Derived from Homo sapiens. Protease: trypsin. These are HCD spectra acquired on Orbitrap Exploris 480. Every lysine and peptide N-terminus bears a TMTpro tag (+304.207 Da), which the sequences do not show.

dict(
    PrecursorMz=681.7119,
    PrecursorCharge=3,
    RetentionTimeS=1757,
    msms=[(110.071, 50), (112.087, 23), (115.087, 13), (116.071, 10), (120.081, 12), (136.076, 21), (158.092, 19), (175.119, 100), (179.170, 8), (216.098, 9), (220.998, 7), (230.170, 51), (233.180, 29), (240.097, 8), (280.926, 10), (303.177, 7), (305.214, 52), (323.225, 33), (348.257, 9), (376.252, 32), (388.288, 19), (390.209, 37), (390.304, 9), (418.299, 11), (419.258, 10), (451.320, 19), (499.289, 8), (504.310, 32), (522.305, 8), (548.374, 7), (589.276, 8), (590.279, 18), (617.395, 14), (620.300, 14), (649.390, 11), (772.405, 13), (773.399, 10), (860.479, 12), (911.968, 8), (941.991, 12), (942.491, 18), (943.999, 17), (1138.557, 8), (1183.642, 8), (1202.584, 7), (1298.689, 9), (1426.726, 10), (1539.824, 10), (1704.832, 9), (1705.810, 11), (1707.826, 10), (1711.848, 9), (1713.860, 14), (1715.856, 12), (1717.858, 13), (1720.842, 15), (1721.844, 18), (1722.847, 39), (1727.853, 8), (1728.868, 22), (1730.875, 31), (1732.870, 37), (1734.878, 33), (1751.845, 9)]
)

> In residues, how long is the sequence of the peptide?
Number of residues: 12.

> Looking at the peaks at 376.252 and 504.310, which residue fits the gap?
Delta = 128.058; match: glutamine (Q) (residue mass 128.059).

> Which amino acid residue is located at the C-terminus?
The residue is arginine (R).

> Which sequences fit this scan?
AQLENMKTESQR (prob. 0.99)

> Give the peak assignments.
175.119 (y1) | 303.177 (y2) | 390.209 (y3) | 620.300 (y5) | 1183.642 (y7) | 1426.726 (y9) | 1539.824 (y10) | 376.252 (b1) | 504.310 (b2) | 617.395 (b3) | 860.479 (b5) | 158.092 (y1-NH3) | 348.257 (a1) | 112.087 (R-NH3 immonium) | 305.214 (whole tag)

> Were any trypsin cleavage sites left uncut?
1 skipped, after K7.

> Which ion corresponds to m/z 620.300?
The peak at m/z 620.300 comes from y5, that is, the last 5 residues (TESQR), charge 1+.

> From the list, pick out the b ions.
b1, b2, b3 and b5.